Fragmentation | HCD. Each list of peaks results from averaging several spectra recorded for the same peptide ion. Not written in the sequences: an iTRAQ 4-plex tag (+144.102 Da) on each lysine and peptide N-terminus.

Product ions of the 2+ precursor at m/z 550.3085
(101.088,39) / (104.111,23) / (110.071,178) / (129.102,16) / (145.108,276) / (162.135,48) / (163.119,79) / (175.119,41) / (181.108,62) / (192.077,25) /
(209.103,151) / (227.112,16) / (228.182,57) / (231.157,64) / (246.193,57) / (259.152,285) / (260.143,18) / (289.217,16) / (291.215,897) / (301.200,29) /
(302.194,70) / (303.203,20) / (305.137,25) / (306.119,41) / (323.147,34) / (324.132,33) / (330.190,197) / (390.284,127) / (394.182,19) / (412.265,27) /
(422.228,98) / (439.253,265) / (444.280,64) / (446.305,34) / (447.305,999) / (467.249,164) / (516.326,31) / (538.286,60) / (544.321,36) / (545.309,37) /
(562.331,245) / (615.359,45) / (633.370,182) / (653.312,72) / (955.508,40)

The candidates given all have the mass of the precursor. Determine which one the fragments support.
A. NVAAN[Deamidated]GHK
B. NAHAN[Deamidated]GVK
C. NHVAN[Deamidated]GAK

Option: B; peptide: NAHAN[Deamidated]GVK. Ion matches (b and y): 2 for A, 10 for B and 2 for C.

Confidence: 0.99
Fragment ions: 110.071 = immonium H, 145.108 = tag ion, 181.108 = internal AH-CO, 209.103 = internal AH, 231.157 = a(1), 259.152 = b(1), 291.215 = y(1), 302.194 = a(2), 324.132 = internal HAN[Deamidated], 330.190 = b(2), 390.284 = y(2), 439.253 = a(3), 447.305 = y(3), 467.249 = b(3), 538.286 = b(4), 544.321 = y(4)-H2O, 545.309 = y(4)-NH3, 562.331 = y(4), 633.370 = y(5), 653.312 = b(5)